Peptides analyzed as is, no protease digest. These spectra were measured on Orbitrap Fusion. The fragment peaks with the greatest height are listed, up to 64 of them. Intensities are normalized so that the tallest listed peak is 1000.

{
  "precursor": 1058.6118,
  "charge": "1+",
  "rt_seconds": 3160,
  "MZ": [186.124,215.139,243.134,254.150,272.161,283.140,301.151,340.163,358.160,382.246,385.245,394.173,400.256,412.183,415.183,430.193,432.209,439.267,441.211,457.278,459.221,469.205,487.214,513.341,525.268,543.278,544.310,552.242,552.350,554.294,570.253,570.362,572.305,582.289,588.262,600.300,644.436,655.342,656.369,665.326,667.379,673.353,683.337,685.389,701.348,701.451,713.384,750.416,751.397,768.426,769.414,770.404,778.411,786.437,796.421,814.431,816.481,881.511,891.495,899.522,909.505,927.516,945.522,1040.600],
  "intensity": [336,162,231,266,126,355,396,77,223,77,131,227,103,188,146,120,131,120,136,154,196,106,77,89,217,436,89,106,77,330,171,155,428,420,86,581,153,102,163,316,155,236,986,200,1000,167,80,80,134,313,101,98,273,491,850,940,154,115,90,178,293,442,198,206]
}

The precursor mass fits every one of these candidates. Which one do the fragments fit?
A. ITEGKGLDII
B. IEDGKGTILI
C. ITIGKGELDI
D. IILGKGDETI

IEDGKGTILI, labeled B.

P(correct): 99%
Annotation: 644.436 [y6]; 701.451 [y7]; 816.481 [y8]; 945.522 [y9]; 243.134 [b2]; 358.160 [b3]; 415.183 [b4]; 543.278 [b5]; 600.300 [b6]; 701.348 [b7]; 814.431 [b8]; 927.516 [b9]; 525.268 [b5-H2O]; 582.289 [b6-H2O]; 683.337 [b7-H2O]; 796.421 [b8-H2O]; 909.505 [b9-H2O]; 215.139 [a2]; 572.305 [a6]; 673.353 [a7]; 786.437 [a8]; 899.522 [a9]; 1040.600 [precursor-H2O]; 186.124 [internal GK]; 254.150 [internal GTI-H2O]; 272.161 [internal GTI]; 301.151 [internal DGK]; 385.245 [internal GTIL]; 400.256 [internal KGTI]; 430.193 [internal EDGK]